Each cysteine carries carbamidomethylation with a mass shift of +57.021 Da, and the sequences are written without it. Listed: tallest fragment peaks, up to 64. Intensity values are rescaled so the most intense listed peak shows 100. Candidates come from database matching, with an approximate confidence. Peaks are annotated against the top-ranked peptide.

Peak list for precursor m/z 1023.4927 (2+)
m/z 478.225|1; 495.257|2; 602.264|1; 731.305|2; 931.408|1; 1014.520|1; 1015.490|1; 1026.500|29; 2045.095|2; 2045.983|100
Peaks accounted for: {"y4": 495.257, "y8": 1014.520, "b5": 602.264, "b6": 731.305, "b8": 931.408, "y4-NH3": 478.225, "p": 2045.983}
ID: SWQEAEVTTYKEVYANK [90%]
Modified residues: none
Chemical formula: C92H136N22O31
Calculated mass: 2044.9742 Da
Precursor error: -1.6 ppm
Species: Flavobacterium johnsoniae
Termini: one end was not made by the enzyme
Order taken from the database: S1-A5, V7-T8, Y10-V13, Y14-K17

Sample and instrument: The material is from Flavobacterium johnsoniae. Recorded for this sample: medium: CYE medium. Proteolytic enzyme: trypsin. Instrument | timsTOF Pro.